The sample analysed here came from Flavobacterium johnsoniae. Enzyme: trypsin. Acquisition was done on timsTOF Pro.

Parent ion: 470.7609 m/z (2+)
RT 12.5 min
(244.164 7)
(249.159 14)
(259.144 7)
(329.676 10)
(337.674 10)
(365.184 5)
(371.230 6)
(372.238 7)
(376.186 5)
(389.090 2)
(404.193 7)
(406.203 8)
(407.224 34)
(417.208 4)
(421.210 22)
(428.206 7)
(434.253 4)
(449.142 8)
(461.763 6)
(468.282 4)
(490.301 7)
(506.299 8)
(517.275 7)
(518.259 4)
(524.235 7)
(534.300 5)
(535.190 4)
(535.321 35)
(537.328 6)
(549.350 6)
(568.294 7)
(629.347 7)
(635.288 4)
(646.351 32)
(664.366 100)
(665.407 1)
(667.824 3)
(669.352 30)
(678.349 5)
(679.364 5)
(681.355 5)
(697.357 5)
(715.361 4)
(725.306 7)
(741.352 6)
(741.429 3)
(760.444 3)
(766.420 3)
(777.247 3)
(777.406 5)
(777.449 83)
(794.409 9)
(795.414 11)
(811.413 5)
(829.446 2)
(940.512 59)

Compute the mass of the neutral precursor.
Computed: 939.507 Da. Method: (m/z − 1.00728) × 2.

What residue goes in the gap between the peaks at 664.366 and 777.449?
Difference 113.083, in line with leucine or isoleucine (L/I) (residue mass 113.084).

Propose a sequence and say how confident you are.
YLEKYPK
ID confidence: firm
Competing matches: n/a

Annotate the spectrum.
- y2, 244.164
- a2, 249.159
- b2-H2O, 259.144
- int LEK, 371.230
- b3, 406.203
- y3, 407.224
- int EKY, 421.210
- prec-H2O(2+), 461.763
- a4, 506.299
- b4-NH3, 517.275
- int EKYP, 518.259
- b4, 534.300
- y4, 535.321
- y5-H2O, 646.351
- y5, 664.366
- b5, 697.357
- y6, 777.449
- b6, 794.409
- prec, 940.512

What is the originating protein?
Glutamate dehydrogenase (SAMN05444388_109106, A0A1M5S3S6), residues 294 to 300.

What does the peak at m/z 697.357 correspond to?
The ion b5 accounts for m/z 697.357: the first 5 residues (YLEKY), charge 1+.